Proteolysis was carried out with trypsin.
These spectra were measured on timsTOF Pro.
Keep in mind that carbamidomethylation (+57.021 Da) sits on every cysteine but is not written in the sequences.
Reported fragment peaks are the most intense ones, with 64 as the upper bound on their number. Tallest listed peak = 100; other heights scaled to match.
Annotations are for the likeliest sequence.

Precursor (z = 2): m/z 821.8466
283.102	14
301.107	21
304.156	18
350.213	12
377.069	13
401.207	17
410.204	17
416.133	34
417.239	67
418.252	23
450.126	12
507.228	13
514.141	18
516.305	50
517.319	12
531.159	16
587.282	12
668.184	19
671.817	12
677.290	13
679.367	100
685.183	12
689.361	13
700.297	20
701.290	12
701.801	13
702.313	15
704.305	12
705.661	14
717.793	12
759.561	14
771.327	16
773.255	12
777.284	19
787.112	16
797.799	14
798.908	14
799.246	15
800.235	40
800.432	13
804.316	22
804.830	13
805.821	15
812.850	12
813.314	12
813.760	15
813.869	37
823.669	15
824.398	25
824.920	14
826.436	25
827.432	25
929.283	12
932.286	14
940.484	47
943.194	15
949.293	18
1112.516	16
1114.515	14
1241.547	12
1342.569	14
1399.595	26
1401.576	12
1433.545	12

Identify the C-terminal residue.
R = arginine.

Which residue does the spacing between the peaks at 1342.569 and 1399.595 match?
Subtraction gives 57.026, which matches the residue mass of glycine (G) (57.021).

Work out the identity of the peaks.
304.16 y2, 417.24 y3, 516.31 y4, 679.37 y5, 826.44 y6, 940.48 y7, 1112.52 y9, 1342.57 y11, 1399.60 y12, 700.30 y12(2+), 301.11 b3, 416.13 b4, 531.16 b5, 283.10 b3-H2O, 799.25 b8-H2O, 410.20 int(FYV), 827.43 y6 isotope

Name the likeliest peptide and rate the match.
{"DQGDDGDNFYVIER": "confident, 99%"}

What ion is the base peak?
Peak m/z 679.367 -> y5: the last 5 residues (YVIER), charge 1+.

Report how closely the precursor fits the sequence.
The calculated m/z equals 821.8526; accordingly, the error equals -7.3 ppm.

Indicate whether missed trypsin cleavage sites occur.
No missed cleavages.

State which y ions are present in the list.
y2, y3, y4, y5, y6, y7, y9, y11 and y12.